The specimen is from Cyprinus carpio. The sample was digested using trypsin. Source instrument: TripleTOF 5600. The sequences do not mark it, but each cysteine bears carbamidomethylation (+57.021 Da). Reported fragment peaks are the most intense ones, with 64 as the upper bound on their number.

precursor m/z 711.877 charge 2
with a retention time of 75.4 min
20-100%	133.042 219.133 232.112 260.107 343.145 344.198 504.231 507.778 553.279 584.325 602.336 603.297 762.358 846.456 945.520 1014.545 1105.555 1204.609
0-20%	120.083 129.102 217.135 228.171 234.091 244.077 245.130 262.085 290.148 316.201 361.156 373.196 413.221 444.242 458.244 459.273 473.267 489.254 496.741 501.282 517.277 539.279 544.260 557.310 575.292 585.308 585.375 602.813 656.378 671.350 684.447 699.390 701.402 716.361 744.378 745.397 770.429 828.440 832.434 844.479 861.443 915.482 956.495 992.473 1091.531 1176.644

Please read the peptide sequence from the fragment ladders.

The precursor m/z of 711.877 at charge 2+ translates to a neutral mass of 1421.739 Da.

b series, N-terminal residue first, counted from a proton (1.007):
b2 262.085: +261.078 = a mass that would fit C(+57.02) + T, or M(+15.99) + N
b3 361.156: +99.071 = V
b4 489.254: +128.098 = K
b5 602.336: +113.082 = L/I
b6 699.390: +97.054 = P
b7 846.456: +147.066 = F
b8 945.520: +99.064 = V
b9 1105.555: +160.035 = C(+57.02)
b10 1204.609: +99.054 = V
What is left from the last b ion to MH+ less water: 200.13 = a mass that would fit L/I + S, or T + V

These singly charged ions give only part of the sequence: [261.078]VKLPFVCV[200.13]. Mass does not tell L from I, so L stands for either.

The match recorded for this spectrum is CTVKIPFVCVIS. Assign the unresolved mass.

The gap of 261.078 is C[Carbamidomethyl]T, calculated 261.078.
The gap of 200.13 is IS, calculated 200.116.
Total: 1421.741 Da calculated, 1421.739 Da from the precursor.

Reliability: very strong, 99%
Ions assigned: {"219.133": "y2", "262.085": "b2", "361.156": "b3", "489.254": "b4", "602.336": "b5", "699.390": "b6", "846.456": "b7", "945.520": "b8", "473.267": "b8^2+", "1105.555": "b9", "553.279": "b9^2+", "1204.609": "b10", "602.813": "b10^2+", "244.077": "b2-H2O", "343.145": "b3-H2O", "584.325": "b5-H2O", "585.308": "b5-NH3", "828.440": "b7-H2O", "133.042": "a1", "234.091": "a2", "217.135": "internal PF-CO", "228.171": "internal VK", "232.112": "internal VC-CO", "245.130": "internal PF", "260.107": "internal VC", "344.198": "internal PFV", "504.231": "internal PFVC", "603.297": "internal PFVCV", "120.083": "F immonium"}